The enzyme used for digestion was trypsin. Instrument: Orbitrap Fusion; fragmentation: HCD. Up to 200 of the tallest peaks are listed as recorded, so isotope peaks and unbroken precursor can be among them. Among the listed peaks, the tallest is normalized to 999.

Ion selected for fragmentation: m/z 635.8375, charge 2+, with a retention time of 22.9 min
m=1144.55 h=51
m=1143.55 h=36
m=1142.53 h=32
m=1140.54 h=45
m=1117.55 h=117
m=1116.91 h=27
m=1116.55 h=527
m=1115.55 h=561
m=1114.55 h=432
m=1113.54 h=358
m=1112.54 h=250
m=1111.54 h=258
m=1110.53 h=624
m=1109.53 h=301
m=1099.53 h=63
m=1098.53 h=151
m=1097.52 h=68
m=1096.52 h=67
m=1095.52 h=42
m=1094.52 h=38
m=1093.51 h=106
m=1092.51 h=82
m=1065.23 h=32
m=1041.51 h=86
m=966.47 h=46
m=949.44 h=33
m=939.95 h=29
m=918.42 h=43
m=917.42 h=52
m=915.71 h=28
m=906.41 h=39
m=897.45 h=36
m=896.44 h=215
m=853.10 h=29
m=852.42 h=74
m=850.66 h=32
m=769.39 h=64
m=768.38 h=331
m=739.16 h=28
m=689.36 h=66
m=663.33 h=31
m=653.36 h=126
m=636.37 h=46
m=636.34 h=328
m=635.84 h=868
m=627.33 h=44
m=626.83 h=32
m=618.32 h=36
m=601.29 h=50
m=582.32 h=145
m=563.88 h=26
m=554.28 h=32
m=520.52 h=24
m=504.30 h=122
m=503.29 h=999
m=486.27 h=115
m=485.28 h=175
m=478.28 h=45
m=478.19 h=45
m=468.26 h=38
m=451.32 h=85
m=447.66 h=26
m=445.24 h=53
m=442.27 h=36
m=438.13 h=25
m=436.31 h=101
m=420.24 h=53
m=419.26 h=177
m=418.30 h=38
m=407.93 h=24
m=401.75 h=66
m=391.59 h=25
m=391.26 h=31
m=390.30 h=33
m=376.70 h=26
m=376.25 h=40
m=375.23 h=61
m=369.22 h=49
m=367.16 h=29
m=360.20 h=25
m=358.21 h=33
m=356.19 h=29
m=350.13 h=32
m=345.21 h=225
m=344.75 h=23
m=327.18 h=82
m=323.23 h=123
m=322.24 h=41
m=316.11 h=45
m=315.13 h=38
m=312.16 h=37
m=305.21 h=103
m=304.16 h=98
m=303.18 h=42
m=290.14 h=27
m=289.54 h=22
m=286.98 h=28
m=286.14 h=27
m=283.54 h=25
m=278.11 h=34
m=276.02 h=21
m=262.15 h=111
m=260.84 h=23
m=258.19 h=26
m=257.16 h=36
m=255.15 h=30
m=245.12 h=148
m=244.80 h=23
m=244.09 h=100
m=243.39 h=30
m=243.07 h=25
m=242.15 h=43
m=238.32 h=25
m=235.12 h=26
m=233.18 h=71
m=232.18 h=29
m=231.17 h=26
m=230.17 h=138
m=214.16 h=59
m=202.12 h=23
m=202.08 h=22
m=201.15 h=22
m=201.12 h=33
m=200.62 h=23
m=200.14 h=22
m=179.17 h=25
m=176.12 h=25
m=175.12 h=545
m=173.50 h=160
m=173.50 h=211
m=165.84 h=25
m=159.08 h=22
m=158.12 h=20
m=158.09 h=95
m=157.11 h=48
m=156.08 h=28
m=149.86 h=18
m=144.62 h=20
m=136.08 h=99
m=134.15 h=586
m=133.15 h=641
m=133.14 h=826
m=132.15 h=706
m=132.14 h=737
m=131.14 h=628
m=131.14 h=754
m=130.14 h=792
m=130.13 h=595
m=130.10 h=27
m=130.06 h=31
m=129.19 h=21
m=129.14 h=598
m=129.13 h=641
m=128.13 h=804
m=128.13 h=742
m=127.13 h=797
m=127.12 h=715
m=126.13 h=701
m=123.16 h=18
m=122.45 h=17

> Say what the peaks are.
y1 +R: 175.12
y2 +S: 262.15
y3 +I: 375.23
y4 +Q: 503.29
y5 +D: 618.32
y6 +A: 689.36
y7 +Y: 852.42
b1 +[TMTpro]-N: 419.26
b2 +Y: 582.32
b3 +A: 653.36
b4 +D: 768.38
b5 +Q: 896.44
y1-H2O: 157.11
y1-NH3: 158.09
y2-NH3: 245.12
y3-NH3: 358.21
y4-H2O: 485.28
y4-NH3: 486.27
y5-NH3: 601.29
a1: 391.26
prec-H2O++: 626.83
prec-NH3++: 627.33
prec++: 635.84
internal-ADQ: 315.13
internal-YAD: 350.13
internal-YADQ: 478.19
immonium Y: 136.08
tag ion: 305.21
tag reporter: 126.13
tag reporter: 127.12
tag reporter: 127.13
tag reporter: 128.13
tag reporter: 128.13
tag reporter: 129.13
tag reporter: 129.14
tag reporter: 130.13
tag reporter: 130.14
tag reporter: 131.14
tag reporter: 131.14
tag reporter: 132.14
tag reporter: 132.15
tag reporter: 133.14
tag reporter: 133.15
tag reporter: 134.15
y1 isotope: 176.12
y4 isotope: 504.30
prec++ isotope: 636.34
b4 isotope: 769.39
b5 isotope: 897.45

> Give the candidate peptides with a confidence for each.
[TMTpro]-NYADQISR (99%)

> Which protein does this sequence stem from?
C-Jun-amino-terminal kinase-interacting protein 3 (Mapk8ip3, E9PSK7), residues 142 to 149; number of other genes with the same peptide: 1.